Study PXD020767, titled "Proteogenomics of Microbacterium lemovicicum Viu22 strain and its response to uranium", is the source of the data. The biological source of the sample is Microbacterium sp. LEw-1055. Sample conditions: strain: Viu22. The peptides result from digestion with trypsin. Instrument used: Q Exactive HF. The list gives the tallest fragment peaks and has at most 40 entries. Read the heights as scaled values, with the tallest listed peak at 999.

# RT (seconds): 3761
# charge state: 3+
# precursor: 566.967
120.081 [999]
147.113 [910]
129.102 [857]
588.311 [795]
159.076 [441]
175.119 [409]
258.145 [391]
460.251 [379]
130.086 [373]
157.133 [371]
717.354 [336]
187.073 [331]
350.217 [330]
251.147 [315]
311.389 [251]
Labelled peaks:
| m/z | ion |
|---|---|
| 120.081 | F immonium |
| 588.311 | y6 |
| 159.076 | internal EG-CO |
| 175.119 | y1 |
| 460.251 | y4 |
| 717.354 | y7 |
| 187.073 | internal EG |
| 350.217 | b3 |
| 251.147 | b2 |
Sequence: LHVVDSFAIEGAPSTR
Certainty: 90%
Chemical formula: C75H119N21O24 | Matched intensity: 58% | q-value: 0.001 | Order not shown by the fragments: L1-H2, V4-I9, G11-A12, P13-T15